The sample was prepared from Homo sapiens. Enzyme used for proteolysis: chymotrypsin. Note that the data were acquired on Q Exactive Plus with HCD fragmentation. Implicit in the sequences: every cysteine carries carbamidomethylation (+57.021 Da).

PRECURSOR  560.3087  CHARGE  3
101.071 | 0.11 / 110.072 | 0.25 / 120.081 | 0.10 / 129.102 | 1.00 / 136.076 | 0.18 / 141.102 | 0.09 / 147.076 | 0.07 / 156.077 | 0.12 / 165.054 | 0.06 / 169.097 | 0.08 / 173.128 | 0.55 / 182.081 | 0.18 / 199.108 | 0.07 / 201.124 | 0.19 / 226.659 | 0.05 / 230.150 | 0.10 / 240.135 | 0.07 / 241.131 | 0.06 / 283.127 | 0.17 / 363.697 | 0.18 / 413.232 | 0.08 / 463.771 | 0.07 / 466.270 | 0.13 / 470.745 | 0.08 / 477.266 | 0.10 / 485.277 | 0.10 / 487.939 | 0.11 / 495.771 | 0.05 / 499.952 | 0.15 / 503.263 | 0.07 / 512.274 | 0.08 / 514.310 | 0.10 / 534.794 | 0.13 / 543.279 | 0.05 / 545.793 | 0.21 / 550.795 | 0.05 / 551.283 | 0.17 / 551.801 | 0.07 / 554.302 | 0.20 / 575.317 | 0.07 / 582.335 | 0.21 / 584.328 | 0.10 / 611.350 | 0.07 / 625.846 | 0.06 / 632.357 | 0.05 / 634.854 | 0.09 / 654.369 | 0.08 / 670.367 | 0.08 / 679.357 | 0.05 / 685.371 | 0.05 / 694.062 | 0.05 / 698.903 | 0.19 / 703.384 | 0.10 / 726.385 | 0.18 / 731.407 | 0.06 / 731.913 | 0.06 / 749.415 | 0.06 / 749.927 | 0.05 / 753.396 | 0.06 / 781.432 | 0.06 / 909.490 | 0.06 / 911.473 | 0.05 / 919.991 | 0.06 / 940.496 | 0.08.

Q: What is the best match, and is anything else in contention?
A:
- TRKQPDVDKVTKTY (confident)

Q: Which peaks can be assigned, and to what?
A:
| m/z | ion |
|---|---|
| 182.081 | y(1) |
| 283.127 | y(2) |
| 512.274 | y(4) |
| 477.266 | y(8)^2 |
| 514.310 | b(4) |
| 611.350 | b(5) |
| 726.385 | b(6) |
| 363.697 | b(6)^2 |
| 413.232 | b(7)^2 |
| 940.496 | b(8) |
| 470.745 | b(8)^2 |
| 534.794 | b(9)^2 |
| 584.328 | b(10)^2 |
| 634.854 | b(11)^2 |
| 698.903 | b(12)^2 |
| 749.415 | b(13)^2 |
| 241.131 | b(2)-17 |
| 575.317 | b(10)-18^2 |
| 625.846 | b(11)-18^2 |
| 554.302 | prec-18^3 |
| 101.071 | imm. Q |
| 136.076 | imm. Y |

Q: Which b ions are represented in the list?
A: b4, b5, b6, b7, b8, b9, b10, b11, b12 and b13.

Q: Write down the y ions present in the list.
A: y1, y2, y4 and y8.